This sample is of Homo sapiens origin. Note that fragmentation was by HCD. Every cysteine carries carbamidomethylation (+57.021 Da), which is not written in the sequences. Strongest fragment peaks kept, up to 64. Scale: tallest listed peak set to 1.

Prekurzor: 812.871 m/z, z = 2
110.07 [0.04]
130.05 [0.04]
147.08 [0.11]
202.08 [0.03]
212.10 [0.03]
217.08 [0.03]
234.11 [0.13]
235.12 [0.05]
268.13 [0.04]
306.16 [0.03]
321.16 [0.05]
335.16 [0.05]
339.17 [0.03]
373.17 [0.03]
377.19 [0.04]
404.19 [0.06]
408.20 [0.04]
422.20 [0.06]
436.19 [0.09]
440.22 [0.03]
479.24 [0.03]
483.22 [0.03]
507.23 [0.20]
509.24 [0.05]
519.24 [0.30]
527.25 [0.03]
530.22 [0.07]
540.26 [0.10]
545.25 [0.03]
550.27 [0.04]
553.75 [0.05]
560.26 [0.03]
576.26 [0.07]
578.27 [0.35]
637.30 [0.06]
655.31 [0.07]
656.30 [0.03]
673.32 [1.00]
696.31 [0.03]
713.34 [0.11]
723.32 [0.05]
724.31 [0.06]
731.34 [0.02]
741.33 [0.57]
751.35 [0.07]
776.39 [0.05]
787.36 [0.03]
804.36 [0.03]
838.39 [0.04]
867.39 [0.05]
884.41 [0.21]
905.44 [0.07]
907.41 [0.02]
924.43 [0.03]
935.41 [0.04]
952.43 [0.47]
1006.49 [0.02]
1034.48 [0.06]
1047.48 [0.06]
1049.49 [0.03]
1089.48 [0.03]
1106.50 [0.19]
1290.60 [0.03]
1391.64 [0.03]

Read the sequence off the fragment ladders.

The precursor at m/z 812.871 with charge 2+ has a neutral mass of 1623.727 Da.

Here is the y series, read from the C-terminus and starting from water plus a proton (19.018):
y1 147.08: +128.06 = Q
y2 234.11: +87.03 = S
y3 335.16: +101.05 = T
y5 519.24: +184.08 = a gap, perhaps P + S
y6 576.26: +57.02 = G
y7 673.32: +97.06 = P
y8 787.36: +114.04 = N
y9 884.41: +97.05 = P
y10 1047.48: +163.07 = Y
Interval from the last y ion to the full peptide (MH+): 577.25 = a stretch that the mass alone does not identify

With a proton (1.007) as the starting point, the b ladder from the N-terminus reads:
b2 202.08: +201.07 = a gap, perhaps N + S
b4 436.19: +234.11 = a gap, perhaps A + Y, or F + S, or H + P
b5 507.23: +71.04 = A
b6 578.27: +71.04 = A
b7 741.33: +163.06 = Y
b8 838.39: +97.06 = P
b9 952.43: +114.04 = N
b10 1049.49: +97.06 = P
b11 1106.50: +57.01 = G
b ion 1391.64: +285.14 = a gap, perhaps E + R, or V + W
Gap between the last b ion and the whole peptide (MH+, less water): 215.08 = a gap, perhaps N + T, or Q + S

From these steps alone: <201.07><234.11>AAYPNPG<184.08>TSQ.

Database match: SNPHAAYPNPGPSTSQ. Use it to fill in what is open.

201.07 Da is SN, whose residues add up to 201.075.
234.11 Da is PH, whose residues add up to 234.112.
184.08 Da is PS, whose residues add up to 184.085.
The peptide's calculated mass is 1623.728 Da.

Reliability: confident
Peak assignments:
* 147.08 = y(1)
* 234.11 = y(2)
* 335.16 = y(3)
* 519.24 = y(5)
* 576.26 = y(6)
* 673.32 = y(7)
* 787.36 = y(8)
* 884.41 = y(9)
* 1047.48 = y(10)
* 202.08 = b(2)
* 436.19 = b(4)
* 507.23 = b(5)
* 578.27 = b(6)
* 741.33 = b(7)
* 838.39 = b(8)
* 952.43 = b(9)
* 1049.49 = b(10)
* 1106.50 = b(11)
* 553.75 = b(11) 2+
* 1391.64 = b(14)
* 130.05 = y(1)-NH3
* 217.08 = y(2)-NH3
* 655.31 = y(7)-H2O
* 656.30 = y(7)-NH3
* 867.39 = y(9)-NH3
* 560.26 = b(6)-H2O
* 723.32 = b(7)-H2O
* 724.31 = b(7)-NH3
* 935.41 = b(9)-NH3
* 1089.48 = b(11)-NH3
* 408.20 = a(4)
* 479.24 = a(5)
* 550.27 = a(6)
* 713.34 = a(7)
* 924.43 = a(9)
* 804.36 = parent-NH3 2+
* 212.10 = internal-NP
* 235.12 = internal-PH
* 306.16 = internal-PHA
* 339.17 = internal-PGPS
* 373.17 = internal-PSTS
* 377.19 = internal-PHAA
* 440.22 = internal-PGPST
* 527.25 = internal-PGPSTS
* 540.26 = internal-PHAAY
* 110.07 = Imm-H